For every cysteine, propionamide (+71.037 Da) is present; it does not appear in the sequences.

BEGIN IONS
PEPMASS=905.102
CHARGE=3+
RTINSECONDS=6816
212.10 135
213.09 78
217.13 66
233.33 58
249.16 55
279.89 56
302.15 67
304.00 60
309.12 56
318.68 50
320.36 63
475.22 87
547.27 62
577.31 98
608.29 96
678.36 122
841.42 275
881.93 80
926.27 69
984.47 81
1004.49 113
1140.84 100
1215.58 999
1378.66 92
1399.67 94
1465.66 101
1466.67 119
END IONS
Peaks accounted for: {"int PN": 212.10, "int PD": 213.09, "y5": 577.31, "y10^2": 608.29, "y6": 678.36, "y7": 841.42, "y15^2": 881.93, "y8": 1004.49, "y10": 1215.58, "y11": 1378.66, "y12": 1465.66, "y12 M+1": 1466.67}
Putative peptide: VDYLTPDFPSLSYPNYYTLMTGR
Confidence: good, 90%
Modified residues: none
Bond coverage: 8 of 22
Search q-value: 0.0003
Species: Homo sapiens
Observed mass: 2712.284 Da

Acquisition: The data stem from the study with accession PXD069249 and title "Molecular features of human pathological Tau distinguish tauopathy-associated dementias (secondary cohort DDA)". The sample is from Homo sapiens. Pathological Tau was isolated from post-mortem brain tissue of people with different tauopathies to find disease-specific molecular features. This subset compares progressive supranuclear palsy, corticobasal degeneration and Pick's disease in one brain region (Brodmann area 39). Brain homogenised, sarkosyl-insoluble fraction isolated, FASP digestion with trypsin, C18 desalting; nanoLC (120 min gradient, C18) on Q Exactive, label-free DDA with HCD. Recorded for this sample: material: brain tissue, Brodmann area 39; extract: sarkosyl-insoluble fraction; clinical group: Pick's disease. Enzymatic digestion was performed using trypsin. Note that the data were acquired on Q Exactive HF with HCD fragmentation.